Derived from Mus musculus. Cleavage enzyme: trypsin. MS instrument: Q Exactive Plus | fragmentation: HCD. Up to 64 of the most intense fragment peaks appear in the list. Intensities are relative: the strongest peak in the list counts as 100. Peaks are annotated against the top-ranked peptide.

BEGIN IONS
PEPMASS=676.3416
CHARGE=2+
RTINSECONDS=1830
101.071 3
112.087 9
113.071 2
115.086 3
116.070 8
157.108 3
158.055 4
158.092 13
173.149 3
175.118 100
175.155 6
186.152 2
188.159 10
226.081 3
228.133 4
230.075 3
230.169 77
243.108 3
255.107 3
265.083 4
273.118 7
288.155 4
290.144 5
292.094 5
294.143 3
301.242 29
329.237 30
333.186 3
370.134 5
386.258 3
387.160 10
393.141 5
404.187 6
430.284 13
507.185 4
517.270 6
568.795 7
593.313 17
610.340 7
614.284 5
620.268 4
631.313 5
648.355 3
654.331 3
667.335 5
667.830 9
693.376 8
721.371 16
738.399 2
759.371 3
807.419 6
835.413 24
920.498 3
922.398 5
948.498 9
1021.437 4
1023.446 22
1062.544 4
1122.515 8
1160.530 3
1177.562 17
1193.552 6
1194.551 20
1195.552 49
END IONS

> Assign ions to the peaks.
y(1) at 175.118, y(2) at 290.144, y(3) at 404.187, y(4) at 517.270, y(5) at 631.313, y(6) at 759.371, y(7) at 922.398, y(8) at 1023.446, b(1) at 329.237, b(2) at 430.284, b(3) at 593.313, b(4) at 721.371, b(5) at 835.413, b(6) at 948.498, b(7) at 1062.544, b(8) at 1177.562, y(1)-H2O at 157.108, y(1)-NH3 at 158.092, y(2)-NH3 at 273.118, y(3)-NH3 at 387.160, y(5)-NH3 at 614.284, b(8)-NH3 at 1160.530, a(1) at 301.242, a(4) at 693.376, a(5) at 807.419, a(6) at 920.498, precursor-H2O++ at 667.335, precursor-NH3++ at 667.830, internal NL at 228.133, internal ND at 230.075, internal QN at 243.108, internal TM[Dioxidation] at 265.083, internal M[Dioxidation]Q at 292.094, internal TM[Dioxidation]Q at 393.141, internal TM[Dioxidation]QN at 507.185, immonium Q at 101.071, immonium R-NH3 at 112.087, intact tag at 230.169

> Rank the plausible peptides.
[TMT6plex]-VTM[Dioxidation]QNLNDR
Probability correct: 90%

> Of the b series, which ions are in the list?
b1, b2, b3, b4, b5, b6, b7 and b8.

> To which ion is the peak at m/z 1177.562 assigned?
The ion b(8) gives the peak at m/z 1177.562; it corresponds to the first 8 residues (VTMQNLND), charge 1+.